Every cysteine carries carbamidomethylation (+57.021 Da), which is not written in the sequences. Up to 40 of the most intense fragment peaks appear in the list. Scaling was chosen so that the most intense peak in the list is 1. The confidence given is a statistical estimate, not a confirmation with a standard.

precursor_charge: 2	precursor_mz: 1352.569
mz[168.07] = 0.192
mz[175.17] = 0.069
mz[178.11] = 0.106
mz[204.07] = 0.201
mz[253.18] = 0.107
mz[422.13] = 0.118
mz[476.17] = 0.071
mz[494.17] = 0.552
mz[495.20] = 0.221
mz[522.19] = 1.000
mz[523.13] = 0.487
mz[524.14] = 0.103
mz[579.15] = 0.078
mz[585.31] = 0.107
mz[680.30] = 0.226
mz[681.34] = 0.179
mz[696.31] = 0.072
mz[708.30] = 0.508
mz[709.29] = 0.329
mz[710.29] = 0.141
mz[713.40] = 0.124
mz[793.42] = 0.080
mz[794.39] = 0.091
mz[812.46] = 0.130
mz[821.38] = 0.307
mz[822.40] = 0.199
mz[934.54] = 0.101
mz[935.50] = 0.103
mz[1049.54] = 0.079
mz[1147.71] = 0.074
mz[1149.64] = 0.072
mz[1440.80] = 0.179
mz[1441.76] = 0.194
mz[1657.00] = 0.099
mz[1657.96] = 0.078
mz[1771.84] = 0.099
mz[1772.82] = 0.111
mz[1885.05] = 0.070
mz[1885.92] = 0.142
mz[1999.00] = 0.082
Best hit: GN[Ammonia-loss]DDHWIIDTDYETYAVQYSCR (0.70) or none of these (0.30)
Measured neutral mass: 2703.123 Da
Fragment ions:
175.17 → y(1)
253.18 → b(3)-NH3
422.13 → y(3)
494.17 → a(5)
522.19 → b(5)
585.31 → y(4)
680.30 → a(6)
696.31 → y(5)-NH3
708.30 → b(6)
713.40 → y(5)
793.42 → a(7)
794.39 → y(6)-H2O
812.46 → y(6)
821.38 → b(7)
822.40 → b(7) isotope
934.54 → b(8)
1049.54 → b(9)
1147.71 → y(9)

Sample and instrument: Digestion: trypsin. Fragmentation technique: HCD. Fragment m/z values are accurate only to about 0.5.